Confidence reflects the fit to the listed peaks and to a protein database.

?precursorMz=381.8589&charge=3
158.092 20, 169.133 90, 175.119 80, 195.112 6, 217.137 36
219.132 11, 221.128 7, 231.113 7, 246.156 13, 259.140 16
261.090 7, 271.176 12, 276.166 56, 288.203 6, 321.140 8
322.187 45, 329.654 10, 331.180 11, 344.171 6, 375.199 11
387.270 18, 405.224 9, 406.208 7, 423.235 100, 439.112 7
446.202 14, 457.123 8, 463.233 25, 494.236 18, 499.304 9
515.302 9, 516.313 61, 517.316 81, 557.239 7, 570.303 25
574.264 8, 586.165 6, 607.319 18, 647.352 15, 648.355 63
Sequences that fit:
1. KMADQFFTR, probability 0.99
Chemical formula: C51H78N14O14S; Monoisotopic mass: 1142.5543 Da; Explained intensity: 36%; Cleavages seen: 6 of 8; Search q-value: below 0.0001; Observed mass: 1142.555 Da
Labelled peaks: y(1) (175.119) | y(2) (276.166) | y(3) (423.235) | y(4) (570.303) | b(3) (331.180) | b(4) (446.202) | b(5) (574.264) | y(1)-NH3 (158.092) | y(2)-NH3 (259.140) | y(3)-H2O (405.224) | y(3)-NH3 (406.208) | b(5)-NH3 (557.239)

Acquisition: The study's record names Alteromonas macleodii and Ruegeria pomeroyi DSS-3. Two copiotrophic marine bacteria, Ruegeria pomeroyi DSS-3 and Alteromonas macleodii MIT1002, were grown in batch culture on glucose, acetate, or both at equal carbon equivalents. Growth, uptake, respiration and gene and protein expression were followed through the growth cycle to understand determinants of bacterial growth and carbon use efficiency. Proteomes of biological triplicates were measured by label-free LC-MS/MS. The sample: strain: DSS-3; material: cells; medium: acetate. Proteins were digested with trypsin. Spectra from Orbitrap Fusion.